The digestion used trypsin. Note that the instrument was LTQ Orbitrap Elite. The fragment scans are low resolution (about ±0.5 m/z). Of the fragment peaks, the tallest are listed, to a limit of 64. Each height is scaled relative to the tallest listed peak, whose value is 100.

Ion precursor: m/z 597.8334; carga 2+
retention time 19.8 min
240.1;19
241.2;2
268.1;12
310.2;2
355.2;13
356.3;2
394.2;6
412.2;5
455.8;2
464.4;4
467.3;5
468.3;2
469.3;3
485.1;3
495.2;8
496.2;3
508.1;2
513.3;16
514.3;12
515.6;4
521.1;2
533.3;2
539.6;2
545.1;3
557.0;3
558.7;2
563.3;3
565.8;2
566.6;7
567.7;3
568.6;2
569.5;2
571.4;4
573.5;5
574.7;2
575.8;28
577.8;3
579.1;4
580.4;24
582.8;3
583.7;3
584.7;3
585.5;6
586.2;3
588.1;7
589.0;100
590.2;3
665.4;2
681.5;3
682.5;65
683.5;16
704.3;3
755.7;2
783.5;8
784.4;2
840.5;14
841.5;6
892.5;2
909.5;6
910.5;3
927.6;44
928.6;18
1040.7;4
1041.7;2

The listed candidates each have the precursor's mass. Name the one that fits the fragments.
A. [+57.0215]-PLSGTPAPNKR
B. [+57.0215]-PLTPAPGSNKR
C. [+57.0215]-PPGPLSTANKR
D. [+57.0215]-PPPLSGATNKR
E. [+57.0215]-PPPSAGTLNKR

Option A. Count of matched b and y ions: 15 for A, 6 for B, 4 for C, 4 for D and 4 for E.

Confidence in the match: 0.85
Interpreted peaks: 240.1 a2 | 268.1 b2 | 355.2 b3 | 356.3 b3 isotope | 394.2 b4-H2O | 412.2 b4 | 464.4 y9++ | 495.2 b5-H2O | 513.3 b5 | 514.3 y4 | 585.5 y5 | 589.0 precursor-H2O++ | 665.4 y6-NH3 | 681.5 b7 | 682.5 y6 | 683.5 y6 isotope | 783.5 y7 | 784.4 y7 isotope | 840.5 y8 | 841.5 y8 isotope | 892.5 b9 | 909.5 y9-H2O | 927.6 y9 | 928.6 y9 isotope | 1040.7 y10 | 1041.7 y10 isotope